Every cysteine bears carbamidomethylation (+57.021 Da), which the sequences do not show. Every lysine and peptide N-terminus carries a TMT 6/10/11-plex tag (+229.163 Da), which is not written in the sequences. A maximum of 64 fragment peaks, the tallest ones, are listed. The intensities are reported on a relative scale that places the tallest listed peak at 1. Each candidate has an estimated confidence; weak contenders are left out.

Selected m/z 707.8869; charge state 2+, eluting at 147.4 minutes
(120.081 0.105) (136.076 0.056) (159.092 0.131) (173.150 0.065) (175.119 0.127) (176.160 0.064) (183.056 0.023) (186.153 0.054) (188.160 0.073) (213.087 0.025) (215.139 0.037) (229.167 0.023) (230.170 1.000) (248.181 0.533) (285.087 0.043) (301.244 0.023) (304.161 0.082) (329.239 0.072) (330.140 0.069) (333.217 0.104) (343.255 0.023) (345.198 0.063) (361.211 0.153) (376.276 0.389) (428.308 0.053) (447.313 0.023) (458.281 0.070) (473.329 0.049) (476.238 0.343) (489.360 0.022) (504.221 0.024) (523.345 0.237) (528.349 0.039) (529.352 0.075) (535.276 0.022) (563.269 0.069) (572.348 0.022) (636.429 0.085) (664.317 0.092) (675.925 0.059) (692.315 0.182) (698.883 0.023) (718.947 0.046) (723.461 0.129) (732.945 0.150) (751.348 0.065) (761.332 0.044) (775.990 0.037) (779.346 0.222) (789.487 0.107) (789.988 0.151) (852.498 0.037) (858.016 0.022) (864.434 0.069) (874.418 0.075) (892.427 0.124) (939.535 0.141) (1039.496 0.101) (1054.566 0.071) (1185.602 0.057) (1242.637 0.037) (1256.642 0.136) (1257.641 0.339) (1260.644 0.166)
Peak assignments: F immonium 120.081; intact tag 230.170; a1 333.217; b1 361.211; y1 376.276; b2 476.238; y2 523.345; a3 535.276; b3 563.269; y3 636.429; a4 664.317; b4 692.315; prec-H2O^2 698.883; y4 723.461; a5 751.348; b5-H2O 761.332; b5 779.346; y5 852.498; a6 864.434; b6-H2O 874.418; b6 892.427; y6 939.535; b7 1039.496; y7 1054.566
Suggested sequence: MDSESLFK (prob. 99%)
Mods: only the fixed ones; Explained intensity: 54%; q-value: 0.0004; Source protein: Mannose-1-phosphate guanylyltransferase regulatory subunit alpha (GMPPA, Q96IJ6); Protein's organism: Homo sapiens

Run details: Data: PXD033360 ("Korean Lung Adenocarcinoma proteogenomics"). Species sampled: Homo sapiens. Recorded for this sample: material: lung tissue; clinical group: never-smoker lung adenocarcinoma without EGFR or ALK alteration; extract: tryptic peptides, high-pH reversed-phase fraction, global proteome; fraction: 20. Peptides were produced with trypsin as the protease. Fragmentation was carried out by HCD, with Q Exactive as the instrument.